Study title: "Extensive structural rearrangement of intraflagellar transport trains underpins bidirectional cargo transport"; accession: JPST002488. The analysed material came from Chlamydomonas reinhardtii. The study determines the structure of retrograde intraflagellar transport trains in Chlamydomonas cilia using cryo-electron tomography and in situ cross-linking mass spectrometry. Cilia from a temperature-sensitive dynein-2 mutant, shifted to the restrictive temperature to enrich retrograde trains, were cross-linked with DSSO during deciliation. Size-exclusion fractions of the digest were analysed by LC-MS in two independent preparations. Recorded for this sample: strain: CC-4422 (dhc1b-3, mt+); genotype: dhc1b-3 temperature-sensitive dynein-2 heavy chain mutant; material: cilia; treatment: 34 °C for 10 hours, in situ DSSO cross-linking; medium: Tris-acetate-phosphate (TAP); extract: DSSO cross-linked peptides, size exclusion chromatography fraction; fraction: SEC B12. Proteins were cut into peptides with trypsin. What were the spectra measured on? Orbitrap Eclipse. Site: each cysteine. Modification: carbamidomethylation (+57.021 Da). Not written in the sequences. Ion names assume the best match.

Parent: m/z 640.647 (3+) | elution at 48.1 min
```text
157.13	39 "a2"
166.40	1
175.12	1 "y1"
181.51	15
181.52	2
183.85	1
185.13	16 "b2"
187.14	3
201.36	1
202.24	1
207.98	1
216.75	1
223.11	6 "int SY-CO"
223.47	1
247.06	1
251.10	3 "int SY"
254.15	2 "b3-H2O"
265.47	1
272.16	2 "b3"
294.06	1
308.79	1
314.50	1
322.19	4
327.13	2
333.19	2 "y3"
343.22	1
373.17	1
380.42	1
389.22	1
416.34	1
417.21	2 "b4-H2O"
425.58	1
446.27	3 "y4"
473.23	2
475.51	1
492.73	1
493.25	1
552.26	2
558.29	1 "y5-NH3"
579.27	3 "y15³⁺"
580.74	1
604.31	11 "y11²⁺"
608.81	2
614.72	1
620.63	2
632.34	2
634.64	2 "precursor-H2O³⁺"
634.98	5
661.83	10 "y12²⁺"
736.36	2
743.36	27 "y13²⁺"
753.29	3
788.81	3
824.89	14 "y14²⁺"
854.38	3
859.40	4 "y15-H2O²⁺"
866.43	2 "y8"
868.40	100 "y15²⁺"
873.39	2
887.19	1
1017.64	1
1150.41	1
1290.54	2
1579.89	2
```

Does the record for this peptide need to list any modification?
Negative.

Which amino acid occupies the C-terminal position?
R, arginine.

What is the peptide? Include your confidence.
AISYYDANRGSFELTGR
Certainty: near certain